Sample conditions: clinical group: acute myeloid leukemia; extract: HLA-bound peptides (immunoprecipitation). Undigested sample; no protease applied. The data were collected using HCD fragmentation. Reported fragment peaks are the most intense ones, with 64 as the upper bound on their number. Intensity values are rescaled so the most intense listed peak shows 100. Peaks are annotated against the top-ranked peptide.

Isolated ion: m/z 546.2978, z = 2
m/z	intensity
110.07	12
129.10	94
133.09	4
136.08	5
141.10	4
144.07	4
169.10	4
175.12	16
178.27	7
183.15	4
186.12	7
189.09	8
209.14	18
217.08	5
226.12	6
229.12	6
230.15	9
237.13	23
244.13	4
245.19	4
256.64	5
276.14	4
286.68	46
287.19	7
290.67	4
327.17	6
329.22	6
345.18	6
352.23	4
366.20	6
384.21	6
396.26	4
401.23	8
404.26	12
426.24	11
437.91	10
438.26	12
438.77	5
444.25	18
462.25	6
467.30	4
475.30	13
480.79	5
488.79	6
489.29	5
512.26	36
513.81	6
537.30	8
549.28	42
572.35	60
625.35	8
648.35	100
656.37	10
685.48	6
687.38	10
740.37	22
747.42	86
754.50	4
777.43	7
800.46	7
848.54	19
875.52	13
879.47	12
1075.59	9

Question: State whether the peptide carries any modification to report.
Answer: No, none to report.

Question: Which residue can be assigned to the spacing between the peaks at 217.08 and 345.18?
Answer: Measured gap 128.10 versus residue mass 128.09: a match to lysine (K).

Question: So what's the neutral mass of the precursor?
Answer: The value is 1090.581 Da, the product of (m/z − 1.00728) and 2.

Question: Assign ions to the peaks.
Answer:
* 175.12 = y1 +R
* 462.25 = y4 +MVG
* 549.28 = y5 +S
* 648.35 = y6 +V
* 747.42 = y7 +V
* 875.52 = y8 +K
* 438.26 = y8++
* 217.08 = b2 +DT
* 345.18 = b3 +K
* 444.25 = b4 +V
* 327.17 = b3-H2O
* 426.24 = b4-H2O
* 189.09 = a2
* 537.30 = precursor-H2O++

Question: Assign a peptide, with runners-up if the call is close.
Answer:
1) DTKVVSMVGR, probability 0.99

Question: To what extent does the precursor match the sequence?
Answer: A theoretical m/z of 546.2975 puts the error at +0.5 ppm.

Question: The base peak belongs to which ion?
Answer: The ion y6 gives the peak at m/z 648.35; it corresponds to the last 6 residues (VSMVGR), charge 1+.